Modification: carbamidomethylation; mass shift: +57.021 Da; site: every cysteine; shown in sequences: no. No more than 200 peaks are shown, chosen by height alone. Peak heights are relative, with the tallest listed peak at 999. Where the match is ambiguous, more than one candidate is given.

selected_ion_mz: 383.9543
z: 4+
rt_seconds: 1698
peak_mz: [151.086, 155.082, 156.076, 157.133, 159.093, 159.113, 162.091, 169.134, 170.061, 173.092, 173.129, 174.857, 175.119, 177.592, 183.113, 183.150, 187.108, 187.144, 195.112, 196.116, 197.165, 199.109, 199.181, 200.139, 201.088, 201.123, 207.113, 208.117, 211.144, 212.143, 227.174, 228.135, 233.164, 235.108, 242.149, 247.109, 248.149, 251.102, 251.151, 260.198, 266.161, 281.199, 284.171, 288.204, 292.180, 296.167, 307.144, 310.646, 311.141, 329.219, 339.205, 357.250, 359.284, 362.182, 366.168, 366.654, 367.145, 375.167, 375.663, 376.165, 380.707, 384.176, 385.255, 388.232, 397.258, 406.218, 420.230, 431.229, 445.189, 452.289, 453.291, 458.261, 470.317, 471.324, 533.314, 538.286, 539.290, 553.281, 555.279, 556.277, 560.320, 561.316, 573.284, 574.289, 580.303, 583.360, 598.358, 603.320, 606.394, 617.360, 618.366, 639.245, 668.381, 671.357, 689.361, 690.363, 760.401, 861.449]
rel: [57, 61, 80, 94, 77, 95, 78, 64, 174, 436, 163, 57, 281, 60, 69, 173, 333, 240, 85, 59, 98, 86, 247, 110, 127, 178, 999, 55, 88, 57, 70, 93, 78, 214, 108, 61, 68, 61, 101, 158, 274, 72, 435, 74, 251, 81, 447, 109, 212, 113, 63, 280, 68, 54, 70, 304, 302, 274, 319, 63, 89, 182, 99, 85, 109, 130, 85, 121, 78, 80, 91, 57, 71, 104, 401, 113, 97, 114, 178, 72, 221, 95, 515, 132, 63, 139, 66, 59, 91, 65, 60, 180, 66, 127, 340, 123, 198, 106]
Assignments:
m/z 199.11: b2-NH3+
m/z 266.16: y2-H2O+
m/z 284.17: y2+
m/z 329.22: b3+
m/z 380.71: y6++
m/z 397.26: y3+
m/z 431.23: y7++
m/z 458.26: b4+
m/z 538.29: y9++
m/z 555.28: b5-H2O+
m/z 556.28: b5-H2O+ isotope
m/z 560.32: y4+
m/z 573.28: b5+
m/z 574.29: b5+ isotope
m/z 671.36: y5-H2O+
m/z 689.36: y5+
m/z 690.36: y5+ isotope
m/z 760.40: y6+
m/z 861.45: y7+
ID: KSLEDVTAEYIHK
Assignment confidence: very high
Precursor error: -0.1 ppm; Explained intensity: 23%; Backbone bonds with an ion: 9 of 12; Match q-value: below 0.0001; Protein: Ankycorbin (RAI14, Q9P0K7); Organism: Homo sapiens; Order taken from the database: K1-L3, H12-K13

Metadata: Material from Homo sapiens was analysed. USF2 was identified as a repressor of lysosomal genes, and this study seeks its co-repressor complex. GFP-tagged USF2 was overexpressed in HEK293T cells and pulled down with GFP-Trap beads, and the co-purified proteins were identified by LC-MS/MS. Recorded for this sample: strain: HEK293T; material: cells; genotype: overexpression of GFP-USF2; treatment: GFP-Trap pull-down (bait GFP-USF2); extract: GFP-Trap eluate. Digestion protease: trypsin. Instrument used: Orbitrap Exploris 240. Fragmentation used: HCD.